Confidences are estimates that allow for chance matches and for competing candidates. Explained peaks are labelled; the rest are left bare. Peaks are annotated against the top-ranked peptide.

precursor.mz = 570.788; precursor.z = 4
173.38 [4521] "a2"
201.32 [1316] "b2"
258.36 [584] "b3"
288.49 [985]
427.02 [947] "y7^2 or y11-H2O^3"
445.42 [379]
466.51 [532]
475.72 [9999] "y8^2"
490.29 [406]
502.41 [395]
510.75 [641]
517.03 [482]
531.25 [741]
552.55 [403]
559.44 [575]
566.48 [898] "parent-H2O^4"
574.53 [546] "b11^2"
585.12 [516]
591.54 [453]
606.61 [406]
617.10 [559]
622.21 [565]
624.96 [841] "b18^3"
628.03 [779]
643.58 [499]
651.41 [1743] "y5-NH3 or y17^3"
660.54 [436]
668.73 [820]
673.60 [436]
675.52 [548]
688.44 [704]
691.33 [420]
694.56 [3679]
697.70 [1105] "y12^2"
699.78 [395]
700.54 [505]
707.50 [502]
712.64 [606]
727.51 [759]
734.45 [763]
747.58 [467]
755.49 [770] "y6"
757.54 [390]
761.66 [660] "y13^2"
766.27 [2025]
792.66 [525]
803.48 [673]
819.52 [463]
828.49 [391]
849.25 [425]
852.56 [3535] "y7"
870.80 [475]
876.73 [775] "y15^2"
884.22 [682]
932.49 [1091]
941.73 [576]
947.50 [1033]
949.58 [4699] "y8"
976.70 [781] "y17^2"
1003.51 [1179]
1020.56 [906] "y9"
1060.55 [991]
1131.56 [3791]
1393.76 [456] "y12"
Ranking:
* SIGAAEDDKPYLAPPSMKFSR: secure
Elemental formula: C101H158N26O32S
Matched intensity: 50%
Backbone bonds with an ion: 12 of 20
Protein match: SH3 and multiple ankyrin repeat domains protein 1 isoform X1 (SHANK1, A0ABM5GSB1)
Residues: 843-863
Organism: Pogona vitticeps
Precursor neutral mass: 2279.123 Da
Residues the ladder does not order: S1-I2, A5-E6, P10-Y11, S16-K18, F19-R21

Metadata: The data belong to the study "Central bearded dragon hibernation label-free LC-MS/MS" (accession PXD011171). The specimen is from Pogona vitticeps. Digestion was done with trypsin. The spectra were recorded on Orbitrap Fusion Lumos. Low-resolution MS/MS; allow 0.5 m/z on fragment masses.